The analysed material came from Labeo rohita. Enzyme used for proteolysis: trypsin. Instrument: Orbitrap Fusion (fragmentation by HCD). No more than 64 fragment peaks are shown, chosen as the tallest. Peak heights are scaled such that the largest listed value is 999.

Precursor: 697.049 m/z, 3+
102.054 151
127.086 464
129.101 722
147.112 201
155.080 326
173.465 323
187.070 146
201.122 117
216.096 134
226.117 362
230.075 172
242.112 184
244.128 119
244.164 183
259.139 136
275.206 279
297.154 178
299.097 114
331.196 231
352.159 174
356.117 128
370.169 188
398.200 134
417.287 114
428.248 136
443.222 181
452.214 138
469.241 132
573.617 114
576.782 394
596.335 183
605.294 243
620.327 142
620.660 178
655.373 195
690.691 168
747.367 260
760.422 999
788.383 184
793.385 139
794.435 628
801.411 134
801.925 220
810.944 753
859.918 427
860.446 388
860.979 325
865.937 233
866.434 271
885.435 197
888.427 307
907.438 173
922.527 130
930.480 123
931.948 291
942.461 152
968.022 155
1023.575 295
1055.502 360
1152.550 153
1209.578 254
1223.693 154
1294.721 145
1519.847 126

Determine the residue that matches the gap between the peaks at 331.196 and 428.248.
The gap comes to 97.052. The residue that fits is proline (P), residue mass 97.053.

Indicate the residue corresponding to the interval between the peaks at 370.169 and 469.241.
The residue matching the gap of 99.072 is valine (V), residue mass 99.068.

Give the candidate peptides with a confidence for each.
GPSQVTPQATVTKPTPAPSPK
How sure: very strong, 99%

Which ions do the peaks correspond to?
127.086 a2, 129.101 y1-18, 147.112 y1, 155.080 b2, 201.122 internal VT, 216.096 internal SQ, 226.117 internal PQ, 242.112 b3, 244.164 y2, 297.154 internal PQA, 331.196 y3, 352.159 b4-18, 370.169 b4, 398.200 internal TPQA, 428.248 y4, 452.214 b5-17, 469.241 b5, 596.335 y6, 760.422 y15^2, 794.435 y8, 810.944 y16^2, 866.434 b9, 922.527 y9, 968.022 y19^2, 1023.575 y10, 1223.693 y12, 1294.721 y13, 1519.847 y15

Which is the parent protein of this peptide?
Calpastatin (H4Q32_019634, A0ABQ8LNR3), residues 139 to 159.

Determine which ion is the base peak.
m/z 760.422, ion y15^2, the last 15 residues (PQATVTKPTPAPSPK), charge 2+.

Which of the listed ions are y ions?
y1, y2, y3, y4, y6, y8, y9, y10, y12, y13, y15, y16 and y19.

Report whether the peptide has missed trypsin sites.
There are none.